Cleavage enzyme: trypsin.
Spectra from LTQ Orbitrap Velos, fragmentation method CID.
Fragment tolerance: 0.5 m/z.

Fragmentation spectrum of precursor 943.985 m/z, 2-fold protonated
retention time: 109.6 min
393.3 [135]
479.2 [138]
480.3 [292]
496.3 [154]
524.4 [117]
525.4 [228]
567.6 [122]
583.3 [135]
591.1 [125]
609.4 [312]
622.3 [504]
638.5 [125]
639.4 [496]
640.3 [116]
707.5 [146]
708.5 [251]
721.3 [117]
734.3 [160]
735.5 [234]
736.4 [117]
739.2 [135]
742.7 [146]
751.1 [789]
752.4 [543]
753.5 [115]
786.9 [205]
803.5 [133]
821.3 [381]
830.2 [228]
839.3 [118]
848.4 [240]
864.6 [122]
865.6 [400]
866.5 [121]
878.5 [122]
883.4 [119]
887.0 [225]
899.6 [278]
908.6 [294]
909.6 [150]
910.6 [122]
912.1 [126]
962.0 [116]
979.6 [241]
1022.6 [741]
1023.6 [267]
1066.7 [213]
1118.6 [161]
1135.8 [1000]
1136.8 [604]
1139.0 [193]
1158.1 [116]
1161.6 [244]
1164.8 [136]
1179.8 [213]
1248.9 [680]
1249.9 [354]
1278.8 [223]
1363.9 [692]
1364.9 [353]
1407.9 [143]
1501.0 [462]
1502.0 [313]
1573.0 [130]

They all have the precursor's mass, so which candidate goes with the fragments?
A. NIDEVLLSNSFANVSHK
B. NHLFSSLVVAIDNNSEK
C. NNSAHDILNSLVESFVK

C - NNSAHDILNSLVESFVK. b and y ions matched: 3 for A, 2 for B and 24 for C.

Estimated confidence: 99%
Fragment annotation:
- 393.3: y(3)
- 480.3: y(4)
- 609.4: y(5)
- 708.5: y(6)
- 908.6: y(8)
- 1022.6: y(9)
- 1135.8: y(10)
- 1248.9: y(11)
- 1363.9: y(12)
- 1501.0: y(13)
- 751.1: y(13)²⁺
- 830.2: y(15)²⁺
- 887.0: y(16)²⁺
- 524.4: b(5)
- 639.4: b(6)
- 752.4: b(7)
- 865.6: b(8)
- 979.6: b(9)
- 1066.7: b(10)
- 1179.8: b(11)
- 1278.8: b(12)
- 1407.9: b(13)
- 803.5: y(7)-H2O
- 622.3: b(6)-NH3
- 734.3: b(7)-H2O
- 735.5: b(7)-NH3
- 848.4: b(8)-NH3
- 1161.6: b(11)-H2O
- 496.3: a(5)
- 640.3: b(6)+i
- 736.4: b(7)-NH3+i
- 753.5: b(7)+i
- 866.5: b(8)+i
- 909.6: y(8)+i
- 1023.6: y(9)+i
- 1136.8: y(10)+i
- 1249.9: y(11)+i
- 1364.9: y(12)+i
- 1502.0: y(13)+i